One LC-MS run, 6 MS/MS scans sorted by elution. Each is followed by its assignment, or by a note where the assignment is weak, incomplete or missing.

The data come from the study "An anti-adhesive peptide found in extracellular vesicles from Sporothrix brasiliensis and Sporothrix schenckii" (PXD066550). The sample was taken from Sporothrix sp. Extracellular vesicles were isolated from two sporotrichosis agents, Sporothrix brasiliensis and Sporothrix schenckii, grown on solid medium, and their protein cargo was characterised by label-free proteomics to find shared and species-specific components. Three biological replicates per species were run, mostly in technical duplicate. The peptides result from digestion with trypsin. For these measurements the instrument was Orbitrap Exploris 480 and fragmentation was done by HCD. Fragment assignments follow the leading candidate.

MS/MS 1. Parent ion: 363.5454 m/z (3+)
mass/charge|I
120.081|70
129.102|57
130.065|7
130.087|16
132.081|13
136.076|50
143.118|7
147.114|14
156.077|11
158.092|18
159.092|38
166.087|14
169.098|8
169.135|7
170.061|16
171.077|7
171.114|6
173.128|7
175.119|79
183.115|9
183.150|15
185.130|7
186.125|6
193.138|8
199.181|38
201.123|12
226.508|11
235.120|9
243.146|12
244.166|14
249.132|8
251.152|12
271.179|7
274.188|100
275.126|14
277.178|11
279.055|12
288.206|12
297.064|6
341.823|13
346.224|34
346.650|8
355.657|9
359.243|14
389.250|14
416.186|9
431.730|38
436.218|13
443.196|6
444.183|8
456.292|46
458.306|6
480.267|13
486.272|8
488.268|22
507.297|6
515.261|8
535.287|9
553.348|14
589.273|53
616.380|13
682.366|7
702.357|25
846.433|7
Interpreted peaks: 175.119 = y(1) | 288.206 = y(2) | 359.243 = y(3) | 456.292 = y(4) | 553.348 = y(5) | 277.178 = y(5)^2+ | 480.267 = y(9)^2+ | 186.125 = b(2) | 436.218 = b(4) | 535.287 = b(5) | 158.092 = y(1)-17 | 271.179 = y(2)-17 | 169.098 = b(2)-17 | 507.297 = a(5) | 136.076 = immonium Y
Interpretation: KGSYVPPALR via the M+1 peak (probable)
Bonds covered: 8 of 9
Precursor neutral mass: 1087.614 Da (M+1 peak)

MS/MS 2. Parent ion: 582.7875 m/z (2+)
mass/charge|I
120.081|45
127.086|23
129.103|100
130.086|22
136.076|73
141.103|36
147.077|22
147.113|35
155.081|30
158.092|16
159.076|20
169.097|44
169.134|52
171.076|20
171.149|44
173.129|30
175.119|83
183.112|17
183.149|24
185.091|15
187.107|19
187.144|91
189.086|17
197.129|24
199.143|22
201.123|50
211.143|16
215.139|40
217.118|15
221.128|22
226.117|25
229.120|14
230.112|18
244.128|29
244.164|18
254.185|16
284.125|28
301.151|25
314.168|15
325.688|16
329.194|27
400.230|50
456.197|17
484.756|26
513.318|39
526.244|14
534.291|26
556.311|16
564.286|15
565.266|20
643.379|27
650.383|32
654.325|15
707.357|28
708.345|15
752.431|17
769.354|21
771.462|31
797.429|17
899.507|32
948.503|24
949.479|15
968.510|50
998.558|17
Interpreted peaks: none
Interpretation: unassigned
Precursor neutral mass: 1163.560 Da

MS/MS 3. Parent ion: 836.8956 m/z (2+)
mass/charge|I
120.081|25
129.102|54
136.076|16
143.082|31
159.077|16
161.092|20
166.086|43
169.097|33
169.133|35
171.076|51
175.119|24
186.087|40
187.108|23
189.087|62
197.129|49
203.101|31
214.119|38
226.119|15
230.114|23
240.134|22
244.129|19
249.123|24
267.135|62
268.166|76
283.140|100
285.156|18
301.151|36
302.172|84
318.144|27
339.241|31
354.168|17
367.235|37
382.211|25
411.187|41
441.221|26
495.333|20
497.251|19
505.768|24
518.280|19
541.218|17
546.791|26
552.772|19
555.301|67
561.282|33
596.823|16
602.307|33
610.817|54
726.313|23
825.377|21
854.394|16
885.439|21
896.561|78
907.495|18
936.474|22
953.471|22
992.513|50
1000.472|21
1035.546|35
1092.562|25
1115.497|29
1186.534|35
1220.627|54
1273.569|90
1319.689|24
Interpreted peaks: 175.119 = y(1) | 441.221 = y(3) | 885.439 = y(7) | 1000.472 = y(8) | 1115.497 = y(9) | 1186.534 = y(10) | 1273.569 = y(11) | 214.119 = b(2) | 301.151 = b(3) | 283.140 = b(3)-18 | 382.211 = b(4)-18
Interpretation: (+43.01)-GISVSADDTTLEHER (favoured)
Precursor neutral mass: 1671.777 Da

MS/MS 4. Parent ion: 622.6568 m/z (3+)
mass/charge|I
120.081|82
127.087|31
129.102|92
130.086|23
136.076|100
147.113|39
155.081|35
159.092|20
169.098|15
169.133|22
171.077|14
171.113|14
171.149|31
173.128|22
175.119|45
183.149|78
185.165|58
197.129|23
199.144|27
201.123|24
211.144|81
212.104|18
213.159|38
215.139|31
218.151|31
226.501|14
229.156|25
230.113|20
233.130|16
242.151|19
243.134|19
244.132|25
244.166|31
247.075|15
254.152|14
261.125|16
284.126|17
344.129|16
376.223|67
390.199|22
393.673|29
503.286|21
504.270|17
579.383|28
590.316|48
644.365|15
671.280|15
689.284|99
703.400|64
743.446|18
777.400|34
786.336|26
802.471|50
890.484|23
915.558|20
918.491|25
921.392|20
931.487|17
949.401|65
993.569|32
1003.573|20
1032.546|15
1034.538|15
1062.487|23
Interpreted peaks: 147.113 = y(1) | 218.151 = y(2) | 390.199 = y(4) | 503.286 = y(5) | 590.316 = y(6) | 703.400 = y(7) | 802.471 = y(8) | 915.558 = y(9) | 689.284 = b(7) | 786.336 = b(8) | 393.673 = b(8)^2+ | 949.401 = b(9) | 1062.487 = b(10) | 129.102 = y(1)-18 | 130.086 = y(1)-17 | 201.123 = y(2)-17 | 671.280 = b(7)-18 | 376.223 = int(YLV) | 136.076 = immonium Y
Interpretation: DRGGTSDPYLVLSLGDAK via the M+2 peak (secure)
Bonds covered: 10 of 17
Precursor neutral mass: 1864.949 Da (M+2 peak)

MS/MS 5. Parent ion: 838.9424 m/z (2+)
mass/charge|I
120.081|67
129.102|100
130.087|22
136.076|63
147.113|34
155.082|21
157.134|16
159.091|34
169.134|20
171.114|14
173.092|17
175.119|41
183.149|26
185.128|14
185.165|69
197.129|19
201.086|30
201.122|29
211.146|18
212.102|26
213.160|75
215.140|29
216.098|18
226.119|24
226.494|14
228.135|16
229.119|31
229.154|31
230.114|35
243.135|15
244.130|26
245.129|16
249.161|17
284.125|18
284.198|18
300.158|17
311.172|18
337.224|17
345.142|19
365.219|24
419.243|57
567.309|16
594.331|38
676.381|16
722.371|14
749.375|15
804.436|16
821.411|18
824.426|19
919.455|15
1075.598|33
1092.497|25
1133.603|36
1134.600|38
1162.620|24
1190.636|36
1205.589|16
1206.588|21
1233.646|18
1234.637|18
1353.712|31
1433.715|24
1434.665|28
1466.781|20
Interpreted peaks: 175.119 = y(1) | 419.243 = y(3) | 749.375 = y(6) | 1092.497 = y(9) | 1205.589 = y(10) | 1433.715 = y(12) | 1353.712 = b(12) | 120.081 = immonium F | 1206.588 = y(10) isotope
Interpretation: KIDLLEDVTNDPFR via the M+2 peak (favoured)
Precursor neutral mass: 1675.870 Da (M+2 peak)

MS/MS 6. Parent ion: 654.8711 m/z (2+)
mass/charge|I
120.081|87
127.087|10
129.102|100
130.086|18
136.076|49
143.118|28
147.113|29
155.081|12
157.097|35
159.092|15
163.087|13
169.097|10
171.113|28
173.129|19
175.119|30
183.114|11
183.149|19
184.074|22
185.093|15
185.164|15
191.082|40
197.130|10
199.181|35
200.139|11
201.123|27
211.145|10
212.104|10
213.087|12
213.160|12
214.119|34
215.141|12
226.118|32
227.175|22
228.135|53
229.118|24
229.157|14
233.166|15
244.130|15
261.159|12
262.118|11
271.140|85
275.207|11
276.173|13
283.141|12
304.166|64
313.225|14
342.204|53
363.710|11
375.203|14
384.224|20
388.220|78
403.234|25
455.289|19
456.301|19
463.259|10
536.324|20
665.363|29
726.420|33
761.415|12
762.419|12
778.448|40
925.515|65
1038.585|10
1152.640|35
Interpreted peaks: 147.113 = y(1) | 275.207 = y(2) | 536.324 = y(4) | 665.363 = y(5) | 778.448 = y(6) | 925.515 = y(7) | 463.259 = y(7)^2+ | 1152.640 = y(10) | 157.097 = b(1) | 214.119 = b(2) | 271.140 = b(3) | 384.224 = b(4) | 130.086 = y(1)-17 | 761.415 = y(6)-17 | 129.102 = a(1) | 228.135 = int(GGL) | 375.203 = int(GGLF) | 120.081 = immonium F
Interpretation: (+43.01)-LGGLFLENFKK (probable)
Bonds covered: 9 of 10
Precursor neutral mass: 1307.728 Da